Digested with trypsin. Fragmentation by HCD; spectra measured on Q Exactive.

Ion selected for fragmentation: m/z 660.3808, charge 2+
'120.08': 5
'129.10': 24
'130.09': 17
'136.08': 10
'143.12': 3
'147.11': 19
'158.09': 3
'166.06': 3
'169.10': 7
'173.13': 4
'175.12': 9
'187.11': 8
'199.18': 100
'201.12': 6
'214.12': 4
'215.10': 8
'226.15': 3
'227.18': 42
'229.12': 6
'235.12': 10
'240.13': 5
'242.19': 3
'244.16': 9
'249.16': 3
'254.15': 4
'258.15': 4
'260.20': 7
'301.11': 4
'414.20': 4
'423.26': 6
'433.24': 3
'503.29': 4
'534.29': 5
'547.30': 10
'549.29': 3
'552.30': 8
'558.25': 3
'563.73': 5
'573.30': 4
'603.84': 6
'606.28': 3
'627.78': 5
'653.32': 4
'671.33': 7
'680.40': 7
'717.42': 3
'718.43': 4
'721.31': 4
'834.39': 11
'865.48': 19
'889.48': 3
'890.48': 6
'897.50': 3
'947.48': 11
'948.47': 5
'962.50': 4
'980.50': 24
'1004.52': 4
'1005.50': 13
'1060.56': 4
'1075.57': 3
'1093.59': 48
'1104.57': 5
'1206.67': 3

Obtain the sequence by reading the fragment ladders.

The 2+ precursor at m/z 660.3808 corresponds to a neutral mass of 1318.747 Da.

y series, read from the C-terminus, beginning at water plus a proton (19.018):
y1 147.11: +128.09 = K
y2 260.20: +113.09 = L/I
y3 423.26: +163.06 = Y
y4 552.30: +129.04 = E
y5 680.40: +128.10 = K
y7 865.48: +185.08 = a gap that may be A + N, or G + Q (this step gives no order)
y8 980.50: +115.02 = D
y9 1093.59: +113.09 = L/I
y10 1206.67: +113.08 = L/I
How far from the last y ion to MH+? 113.08 = L/I

b ladder, read from the N-terminal end, beginning with a proton (1.007):
b2 227.18: +226.17 = a mass that would fit L/I + L/I
b(n) 897.50: +670.32 = residues left unassigned
b(n) 1060.56: +163.06 = Y
Spacing between the final b ion and MH+ minus water: 241.18 = a gap that may be K + L/I (this step gives no order)

What the steps support is LLLD(185.08 Da)KEYLK; they leave the rest open. L stands for leucine or isoleucine, which have the same mass.

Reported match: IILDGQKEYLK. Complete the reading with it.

GQ weighs 185.080, for the gap of 185.08.
Total: 1318.750 Da calculated, 1318.747 Da from the precursor.

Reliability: confident
What each peak is:
147.11: y1
260.20: y2
423.26: y3
552.30: y4
680.40: y5
865.48: y7
433.24: y7²⁺
980.50: y8
1093.59: y9
547.30: y9²⁺
1206.67: y10
603.84: y10²⁺
227.18: b2
897.50: b8
1060.56: b9
129.10: y1-H2O
130.09: y1-NH3
242.19: y2-H2O
534.29: y4-H2O
962.50: y8-H2O
1075.57: y9-H2O
199.18: a2
201.12: LD-CO internal
229.12: LD internal
240.13: KE-H2O internal
258.15: KE internal
301.11: DGQ internal
414.20: LDGQ internal
136.08: Imm-Y